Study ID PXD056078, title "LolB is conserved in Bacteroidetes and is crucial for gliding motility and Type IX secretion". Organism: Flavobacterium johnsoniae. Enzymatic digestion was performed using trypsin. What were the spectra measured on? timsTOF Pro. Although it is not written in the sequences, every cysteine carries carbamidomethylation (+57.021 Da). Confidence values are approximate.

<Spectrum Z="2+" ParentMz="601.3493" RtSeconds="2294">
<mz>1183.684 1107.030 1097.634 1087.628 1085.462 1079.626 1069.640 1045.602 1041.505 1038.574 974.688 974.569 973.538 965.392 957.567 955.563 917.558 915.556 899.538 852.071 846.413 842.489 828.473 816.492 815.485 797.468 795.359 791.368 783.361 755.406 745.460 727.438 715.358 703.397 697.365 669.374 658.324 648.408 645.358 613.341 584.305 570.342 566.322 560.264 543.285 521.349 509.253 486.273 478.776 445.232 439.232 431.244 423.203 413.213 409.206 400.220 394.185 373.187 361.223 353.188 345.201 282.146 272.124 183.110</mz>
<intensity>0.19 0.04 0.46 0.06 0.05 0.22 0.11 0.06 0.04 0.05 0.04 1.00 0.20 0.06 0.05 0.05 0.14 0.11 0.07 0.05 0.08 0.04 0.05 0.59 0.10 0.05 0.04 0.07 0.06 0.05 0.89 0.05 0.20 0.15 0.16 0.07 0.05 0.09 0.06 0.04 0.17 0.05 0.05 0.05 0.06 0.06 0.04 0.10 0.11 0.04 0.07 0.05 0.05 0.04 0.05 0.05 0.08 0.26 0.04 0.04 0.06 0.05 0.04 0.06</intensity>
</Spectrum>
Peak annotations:
373.19,int. PQF
439.23,b5-H2O
478.78,y9-H2O²⁺
486.27,int. PQFI
648.41,y5
745.46,y6
816.49,y7
899.54,y8-H2O
974.57,y9
1038.57,b10-NH3
1069.64,y10-H2O
Ranking:
1. NLGTAPQFIIK | 0.99
Modifications: none; Formula: C56H92N14O15; Monoisotopic mass: 1200.6867 Da; Error: -2.2 ppm; Intensity explained: 44%; Bond coverage: 4 of 10; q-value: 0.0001; Protein match: DUF1569 domain-containing protein (SAMN05444388_115116, A0A1M5V3F1); Organism: Flavobacterium johnsoniae; Neutral mass: 1200.684 Da; Order taken from the database: N1-L2, G3-T4, Q7-K11